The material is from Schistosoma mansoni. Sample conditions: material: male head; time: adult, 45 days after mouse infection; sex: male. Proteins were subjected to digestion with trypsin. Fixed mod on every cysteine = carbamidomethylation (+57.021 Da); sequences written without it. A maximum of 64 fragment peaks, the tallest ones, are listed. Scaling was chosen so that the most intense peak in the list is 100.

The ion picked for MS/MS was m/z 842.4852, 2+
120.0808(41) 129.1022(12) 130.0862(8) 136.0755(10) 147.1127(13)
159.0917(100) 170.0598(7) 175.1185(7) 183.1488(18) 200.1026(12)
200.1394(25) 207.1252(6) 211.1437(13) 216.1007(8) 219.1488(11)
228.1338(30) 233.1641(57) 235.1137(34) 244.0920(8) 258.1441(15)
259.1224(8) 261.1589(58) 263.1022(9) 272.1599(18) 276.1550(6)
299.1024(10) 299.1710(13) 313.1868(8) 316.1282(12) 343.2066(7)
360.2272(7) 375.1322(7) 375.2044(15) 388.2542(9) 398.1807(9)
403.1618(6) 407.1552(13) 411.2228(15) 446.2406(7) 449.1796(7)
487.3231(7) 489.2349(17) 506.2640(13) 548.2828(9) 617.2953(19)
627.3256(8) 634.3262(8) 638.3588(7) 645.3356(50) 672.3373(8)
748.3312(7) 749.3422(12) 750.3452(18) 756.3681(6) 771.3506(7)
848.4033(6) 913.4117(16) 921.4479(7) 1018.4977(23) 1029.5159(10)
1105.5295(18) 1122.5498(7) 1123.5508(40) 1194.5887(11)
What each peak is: 147.11 is y(1) | 388.25 is y(3) | 487.32 is y(4) | 272.16 is b(3) | 129.10 is y(1)-H2O | 130.09 is y(1)-NH3 | 258.14 is y(2)-NH3
Matches:
* TGLVNQSVDGIIVLQK	0.90
Formula: C74H130N20O24; Theoretical neutral mass: 1682.9567 Da; Precursor error: -0.5 ppm; Observed mass: 1682.956 Da; Residues the ladder does not order: T1-L3, V4-I12, L14-Q15
Likely also present: DFWESPFEPHYTK, charge 2, m/z 841.88; its peaks: 263.10 is b(2) | 411.22 is y(3) | 449.18 is b(3) | 548.28 is y(4) | 645.34 is y(5) | 921.45 is y(7) | 1018.50 is y(8) | 1105.53 is y(9)